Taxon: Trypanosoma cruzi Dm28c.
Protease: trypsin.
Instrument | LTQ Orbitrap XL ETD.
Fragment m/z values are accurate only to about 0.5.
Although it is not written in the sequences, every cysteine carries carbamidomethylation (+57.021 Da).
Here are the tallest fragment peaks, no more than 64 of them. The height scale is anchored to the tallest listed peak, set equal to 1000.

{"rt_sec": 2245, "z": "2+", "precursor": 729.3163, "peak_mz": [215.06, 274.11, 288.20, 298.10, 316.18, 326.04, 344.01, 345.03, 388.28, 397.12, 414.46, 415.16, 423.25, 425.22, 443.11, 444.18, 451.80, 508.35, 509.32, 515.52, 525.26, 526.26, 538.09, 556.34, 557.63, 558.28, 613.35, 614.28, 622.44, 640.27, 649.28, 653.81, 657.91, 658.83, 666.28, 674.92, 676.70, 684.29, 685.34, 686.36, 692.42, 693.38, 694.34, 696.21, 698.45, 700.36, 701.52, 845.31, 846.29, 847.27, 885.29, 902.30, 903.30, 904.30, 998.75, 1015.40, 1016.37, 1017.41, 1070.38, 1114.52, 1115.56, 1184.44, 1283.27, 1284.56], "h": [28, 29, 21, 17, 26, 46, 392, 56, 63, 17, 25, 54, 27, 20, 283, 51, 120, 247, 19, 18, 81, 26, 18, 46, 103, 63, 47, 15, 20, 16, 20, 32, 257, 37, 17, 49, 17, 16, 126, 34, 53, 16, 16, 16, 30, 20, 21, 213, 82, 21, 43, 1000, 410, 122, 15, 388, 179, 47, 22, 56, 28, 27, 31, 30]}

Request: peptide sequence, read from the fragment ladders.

The precursor at m/z 729.3163 with charge 2+ has a neutral mass of 1456.618 Da.

Starting from water plus a proton (19.018), the y series reads from the C-terminus:
y2 274.11: +255.09 = possibly R + V (order not shown)
y3 388.28: +114.17 = N
y4 525.26: +136.98 = H
y5 685.34: +160.08 = C(+57.02)
y6 845.31: +159.97 = C(+57.02)
y7 902.30: +56.99 = G
y8 1015.40: +113.10 = L/I
y9 1114.52: +99.12 = V
From the end of the y ladder to the whole peptide (MH+): 343.11 = an open gap

b series, read from the N-terminus, starting from a proton (1.007):
b2 215.06: +214.05 = possibly D + V, or L/I + T (order not shown)
b3 344.01: +128.95 = E
b4 443.11: +99.10 = V
b5 556.34: +113.23 = L/I
b? 1070.38: +514.04 = an open gap
b? 1184.44: +114.06 = N
Difference between MH+ less water and the last b ion: 255.17 = possibly R + V (order not shown)

The steps fix (214.05 Da)EVLGCCHN(255.09 Da), where a mass stands for residues that they leave open. Mass does not tell L from I, so L stands for either.

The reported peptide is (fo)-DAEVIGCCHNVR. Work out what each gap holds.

(fo)-DA accounts for the 214.05 gap (calc. 214.059).
VR accounts for the 255.09 gap (calc. 255.170).
Calculated mass 1456.619 Da; observed 1456.618 Da.

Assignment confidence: 85%
Assigned peaks:
| m/z | ion |
|---|---|
| 215.06 | b2+ |
| 274.11 | y2+ |
| 316.18 | a3+ |
| 326.04 | b3-H2O+ |
| 344.01 | b3+ |
| 388.28 | y3+ |
| 415.16 | a4+ |
| 423.25 | y6++ |
| 425.22 | b4-H2O+ |
| 443.11 | b4+ |
| 444.18 | b4+ 13C |
| 451.80 | y7++ |
| 508.35 | y8++ |
| 525.26 | y4+ |
| 526.26 | y4+ 13C |
| 556.34 | b5+ |
| 557.63 | y9++ |
| 657.91 | y11++ |
| 685.34 | y5+ |
| 686.36 | y5+ 13C |
| 845.31 | y6+ |
| 846.29 | y6+ 13C |
| 885.29 | y7-NH3+ |
| 902.30 | y7+ |
| 903.30 | y7+ 13C |
| 1015.40 | y8+ |
| 1016.37 | y8+ 13C |
| 1070.38 | b9+ |
| 1114.52 | y9+ |
| 1115.56 | y9+ 13C |
| 1184.44 | b10+ |